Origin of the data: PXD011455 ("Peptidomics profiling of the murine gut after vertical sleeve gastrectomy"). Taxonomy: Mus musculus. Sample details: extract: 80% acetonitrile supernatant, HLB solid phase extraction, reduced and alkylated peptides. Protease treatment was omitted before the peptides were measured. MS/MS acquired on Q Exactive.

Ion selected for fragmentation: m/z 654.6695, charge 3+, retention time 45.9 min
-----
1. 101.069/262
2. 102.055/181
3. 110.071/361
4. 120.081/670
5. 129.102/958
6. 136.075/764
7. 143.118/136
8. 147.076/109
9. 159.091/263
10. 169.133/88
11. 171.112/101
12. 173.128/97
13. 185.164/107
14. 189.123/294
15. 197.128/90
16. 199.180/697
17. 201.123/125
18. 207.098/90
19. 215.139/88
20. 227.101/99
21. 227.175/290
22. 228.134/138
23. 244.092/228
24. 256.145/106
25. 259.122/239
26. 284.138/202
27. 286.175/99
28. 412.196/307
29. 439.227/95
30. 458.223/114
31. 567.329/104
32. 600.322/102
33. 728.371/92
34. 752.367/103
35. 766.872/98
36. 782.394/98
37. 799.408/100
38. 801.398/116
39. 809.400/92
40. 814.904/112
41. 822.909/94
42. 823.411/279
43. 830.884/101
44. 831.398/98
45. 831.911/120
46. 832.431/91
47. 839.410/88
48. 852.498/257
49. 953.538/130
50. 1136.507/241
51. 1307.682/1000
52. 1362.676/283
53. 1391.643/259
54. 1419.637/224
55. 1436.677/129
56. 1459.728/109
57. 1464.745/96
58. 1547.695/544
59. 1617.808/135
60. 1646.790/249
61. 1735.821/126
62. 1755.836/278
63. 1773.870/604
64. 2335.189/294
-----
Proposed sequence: ILGGFKC[Carbamidomethyl]EKNSQPWQVA
Confidence: strong
Other possibilities: none found
PTMs: carbamidomethylation on C7
Molecular formula: C88H136N24O25S
Calculated mass: 1960.9829 Da
Share of listed intensity explained: 34%
Bond coverage: 6 of 16
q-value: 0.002
From protein: Kallikrein 1-related peptidase b22 (Klk1b22, P15948)
Neutral mass: 1960.987 Da
Stretches of unproven order: G3-S11, V16-A17
Annotated peaks: y2 +VA (189.12) | y6 (728.37) | y15 (1735.82) | b2 +IL (227.18) | b12 (1362.68) | b13 +P (1459.73) | b14++ +W (823.41) | b15 +Q (1773.87) | y2-H2O (171.11) | y14-NH3++ (831.40) | b14-NH3++ (814.90) | a2 (199.18) | int. LGG (228.13) | int. QPW (412.20) | immonium Q (101.07) | immonium E (102.06) | immonium F (120.08) | immonium W (159.09)